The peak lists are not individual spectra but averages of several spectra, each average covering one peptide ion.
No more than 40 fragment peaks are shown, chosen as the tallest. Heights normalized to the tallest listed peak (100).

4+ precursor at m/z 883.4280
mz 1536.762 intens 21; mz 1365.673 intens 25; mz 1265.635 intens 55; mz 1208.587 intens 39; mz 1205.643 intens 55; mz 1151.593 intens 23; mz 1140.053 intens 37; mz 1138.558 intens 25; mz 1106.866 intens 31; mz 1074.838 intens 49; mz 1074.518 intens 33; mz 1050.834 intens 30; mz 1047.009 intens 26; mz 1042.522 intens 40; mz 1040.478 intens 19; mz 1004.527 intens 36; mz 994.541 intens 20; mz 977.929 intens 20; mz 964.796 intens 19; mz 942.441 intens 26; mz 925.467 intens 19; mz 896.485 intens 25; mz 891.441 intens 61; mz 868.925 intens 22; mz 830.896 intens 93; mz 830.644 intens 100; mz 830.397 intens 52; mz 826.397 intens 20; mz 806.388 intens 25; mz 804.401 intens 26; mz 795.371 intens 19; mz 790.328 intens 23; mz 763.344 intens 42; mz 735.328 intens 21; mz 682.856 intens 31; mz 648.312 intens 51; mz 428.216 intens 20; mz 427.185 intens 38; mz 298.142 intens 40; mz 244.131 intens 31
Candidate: VLPAEEYAEIHWDQLEAGDVNFIKDFYYR
P(correct): 99%
Could also be: none found
Modified residues: none | Formula: C165H232N38O49 | Explained intensity: 72% | Cleavages seen: 18 of 28 | Residues whose order the peaks leave open: V1-L2, Y7-I10, D13-Q14, G18-D19, F26-R29
Matched peaks: {"int(KD)": 244.131, "int(PAE)": 298.142, "int(PAEE)": 427.185, "y4": 648.312, "y10^2": 682.856, "y5": 763.344, "y13^2": 804.401, "y27^4": 830.397, "y27^4+i": 830.644, "y27^4+2i": 830.896, "y14^2": 868.925, "y6": 891.441, "y15^2": 925.467, "y23^3": 964.796, "y7": 1004.527, "y17^2": 1047.009, "y25^3": 1050.834, "y26^3": 1074.518, "y26^3+i": 1074.838, "y27^3": 1106.866, "y18^2": 1140.053, "y8": 1151.593, "y19^2": 1208.587, "y9": 1265.635, "y12": 1536.762}

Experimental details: The sample under study is from Escherichia coli. Precursor fragmentation: HCD.